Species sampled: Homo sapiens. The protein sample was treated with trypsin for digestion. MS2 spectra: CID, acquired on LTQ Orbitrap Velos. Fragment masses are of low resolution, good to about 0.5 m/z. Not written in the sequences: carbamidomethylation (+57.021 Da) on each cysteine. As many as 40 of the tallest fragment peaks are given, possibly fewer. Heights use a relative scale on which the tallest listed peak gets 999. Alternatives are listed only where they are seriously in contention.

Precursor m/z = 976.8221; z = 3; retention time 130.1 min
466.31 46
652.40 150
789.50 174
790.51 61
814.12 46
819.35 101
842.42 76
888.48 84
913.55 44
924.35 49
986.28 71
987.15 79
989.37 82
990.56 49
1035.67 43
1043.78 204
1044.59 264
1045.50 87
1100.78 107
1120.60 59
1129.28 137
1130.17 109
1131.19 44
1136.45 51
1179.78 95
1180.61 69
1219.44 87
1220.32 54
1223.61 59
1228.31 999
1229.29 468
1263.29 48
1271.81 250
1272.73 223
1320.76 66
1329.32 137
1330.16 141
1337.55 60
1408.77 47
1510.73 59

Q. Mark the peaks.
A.
m/z 466.31: y(4)
m/z 652.40: y(5) +W
m/z 789.50: y(6) +H
m/z 888.48: y(7) +V
m/z 989.37: y(8) +T
m/z 1223.61: y(10) +SF
m/z 1337.55: y(11) +N
m/z 1408.77: y(12) +A
m/z 1043.78: y(18)^2
m/z 1100.78: y(19)^2 +I
m/z 1129.28: y(20)^2 +G
m/z 1179.78: y(21)^2 +T
m/z 1228.31: y(22)^2 +P
m/z 819.35: y(22)^3
m/z 1271.81: y(23)^2 +S
m/z 1329.32: y(24)^2 +D
m/z 924.35: y(25)^3 +L
m/z 842.42: b(9)
m/z 790.51: y(6) isotope
m/z 990.56: y(8) isotope

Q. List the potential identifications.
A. TGLDSPTGIDFSDITANSFTVHWIAPR(+10.01) (0.99)

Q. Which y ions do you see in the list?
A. y4, y5, y6, y7, y8, y10, y11, y12, y18, y19, y20, y21, y22, y23, y24 and y25.

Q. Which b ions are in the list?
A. b9.